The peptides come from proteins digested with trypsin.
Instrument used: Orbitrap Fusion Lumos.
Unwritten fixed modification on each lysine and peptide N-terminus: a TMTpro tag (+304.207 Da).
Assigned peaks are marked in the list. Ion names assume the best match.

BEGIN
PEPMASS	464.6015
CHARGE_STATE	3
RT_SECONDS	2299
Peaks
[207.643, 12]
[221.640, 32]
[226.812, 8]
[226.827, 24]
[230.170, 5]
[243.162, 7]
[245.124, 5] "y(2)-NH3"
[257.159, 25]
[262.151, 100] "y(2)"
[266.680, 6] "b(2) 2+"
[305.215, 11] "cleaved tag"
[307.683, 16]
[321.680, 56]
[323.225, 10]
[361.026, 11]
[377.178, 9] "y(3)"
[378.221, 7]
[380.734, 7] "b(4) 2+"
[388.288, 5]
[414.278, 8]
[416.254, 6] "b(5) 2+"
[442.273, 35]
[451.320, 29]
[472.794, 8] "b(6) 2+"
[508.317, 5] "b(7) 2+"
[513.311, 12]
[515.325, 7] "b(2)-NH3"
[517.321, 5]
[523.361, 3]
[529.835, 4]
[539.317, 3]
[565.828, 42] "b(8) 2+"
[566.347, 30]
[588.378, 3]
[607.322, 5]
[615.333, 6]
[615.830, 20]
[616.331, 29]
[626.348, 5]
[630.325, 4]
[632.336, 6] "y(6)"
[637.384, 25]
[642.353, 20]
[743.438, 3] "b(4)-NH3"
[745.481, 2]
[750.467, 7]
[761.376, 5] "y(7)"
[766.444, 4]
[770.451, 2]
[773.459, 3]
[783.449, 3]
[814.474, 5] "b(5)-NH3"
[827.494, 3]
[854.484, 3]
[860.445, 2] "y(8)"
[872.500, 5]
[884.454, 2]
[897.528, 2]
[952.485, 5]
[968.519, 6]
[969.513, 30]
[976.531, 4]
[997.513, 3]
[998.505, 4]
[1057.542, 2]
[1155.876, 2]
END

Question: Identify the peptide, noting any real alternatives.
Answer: ARVEALAN[+0.9840]SR 0.99